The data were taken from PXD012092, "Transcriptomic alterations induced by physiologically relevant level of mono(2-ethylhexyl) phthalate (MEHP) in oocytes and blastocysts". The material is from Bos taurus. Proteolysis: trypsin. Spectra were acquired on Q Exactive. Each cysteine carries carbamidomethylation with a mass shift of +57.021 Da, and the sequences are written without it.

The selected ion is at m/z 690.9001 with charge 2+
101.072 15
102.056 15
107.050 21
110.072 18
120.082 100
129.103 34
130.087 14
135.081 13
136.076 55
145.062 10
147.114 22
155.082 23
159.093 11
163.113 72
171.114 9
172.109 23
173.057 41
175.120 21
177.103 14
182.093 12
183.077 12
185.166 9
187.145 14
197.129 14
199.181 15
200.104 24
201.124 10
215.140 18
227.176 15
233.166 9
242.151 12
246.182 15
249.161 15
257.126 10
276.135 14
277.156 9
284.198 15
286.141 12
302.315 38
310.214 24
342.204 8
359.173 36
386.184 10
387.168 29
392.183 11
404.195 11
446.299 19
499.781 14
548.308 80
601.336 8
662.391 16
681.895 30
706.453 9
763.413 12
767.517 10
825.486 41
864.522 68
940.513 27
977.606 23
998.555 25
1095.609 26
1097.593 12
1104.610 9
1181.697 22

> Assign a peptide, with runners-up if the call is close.
#1 QAGFIGTFISIVK - very high, 99%

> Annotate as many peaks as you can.
y1+ 147.114; y2+ 246.182; y4+ 446.299; y6+ 706.453; y8+ 864.522; y9+ 977.606; y11+ 1181.697; b2+ 200.104; b3+ 257.126; b4+ 404.195; y1-H2O+ 129.103; y1-NH3+ 130.087; b2-H2O+ 182.093; b2-NH3+ 183.077; b4-H2O+ 386.184; b4-NH3+ 387.168; a1+ 101.072; a2+ 172.109; prec-H2O++ 681.895; AGF internal 276.135; imm. F 120.082

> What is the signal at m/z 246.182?
At m/z 246.182 the ion is y2+, which denotes the last 2 residues (VK), charge 1+.

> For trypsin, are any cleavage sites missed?
Missed cleavages: none.

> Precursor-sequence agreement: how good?
Referenced to the computed m/z of 690.8979, the error is +3.2 ppm.

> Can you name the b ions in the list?
b2, b3 and b4.